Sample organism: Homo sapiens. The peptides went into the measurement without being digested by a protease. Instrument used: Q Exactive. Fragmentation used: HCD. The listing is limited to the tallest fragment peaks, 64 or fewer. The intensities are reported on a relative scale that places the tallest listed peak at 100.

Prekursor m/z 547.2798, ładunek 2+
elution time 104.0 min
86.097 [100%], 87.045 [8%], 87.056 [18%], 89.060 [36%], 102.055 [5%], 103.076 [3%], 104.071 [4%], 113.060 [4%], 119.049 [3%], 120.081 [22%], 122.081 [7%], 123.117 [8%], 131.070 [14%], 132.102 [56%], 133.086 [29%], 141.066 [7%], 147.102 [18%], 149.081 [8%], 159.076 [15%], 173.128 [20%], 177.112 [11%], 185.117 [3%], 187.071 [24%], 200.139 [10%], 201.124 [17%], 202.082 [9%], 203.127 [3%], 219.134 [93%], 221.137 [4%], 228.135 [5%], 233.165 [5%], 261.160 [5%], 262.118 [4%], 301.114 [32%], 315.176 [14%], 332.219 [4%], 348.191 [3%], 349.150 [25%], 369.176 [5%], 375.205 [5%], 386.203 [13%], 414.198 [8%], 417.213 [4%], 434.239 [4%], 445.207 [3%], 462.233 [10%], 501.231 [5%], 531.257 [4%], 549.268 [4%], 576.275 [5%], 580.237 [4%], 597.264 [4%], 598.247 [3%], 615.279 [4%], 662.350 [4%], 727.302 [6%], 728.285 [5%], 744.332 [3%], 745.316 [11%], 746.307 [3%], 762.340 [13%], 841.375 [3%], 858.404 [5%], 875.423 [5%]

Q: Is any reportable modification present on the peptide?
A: No modification to report.

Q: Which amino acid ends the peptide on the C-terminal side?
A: Leucine or isoleucine, L/I.

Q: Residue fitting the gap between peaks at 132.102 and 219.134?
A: Here the gap is 87.032, a match for serine (S) with its residue mass of 87.032.

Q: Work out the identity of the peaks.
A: y1 at 132.102, y2 at 219.134, y3 at 332.219, b2 at 187.071, b3 at 301.114, b4 at 414.198, b5 at 501.231, b6 at 615.279, b7 at 762.340, b8 at 875.423, y2-18 at 201.124, y6-18 at 662.350, b6-18 at 597.264, b6-17 at 598.247, b7-18 at 744.332, b7-17 at 745.316, b8-17 at 858.404, a2 at 159.076, a4 at 386.203, int. NI-28 at 200.139, int. SN at 202.082, int. NI at 228.135, int. FL-28 at 233.165, int. FL at 261.160, int. NF at 262.118, int. FLS at 348.191, int. SNF at 349.150, int. NFL at 375.205, int. ISNF at 462.233, imm(L/I) at 86.097, imm(N) at 87.056, imm(E) at 102.055, imm(F) at 120.081

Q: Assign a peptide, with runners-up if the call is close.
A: GENISNFLSL
Posterior probability: 99%
Other contenders: none close

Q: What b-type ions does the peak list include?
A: b2, b3, b4, b5, b6, b7 and b8.

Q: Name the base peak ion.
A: The peak at m/z 86.097 is imm(L/I): the immonium ion of leucine or isoleucine.

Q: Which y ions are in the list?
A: y1, y2 and y3.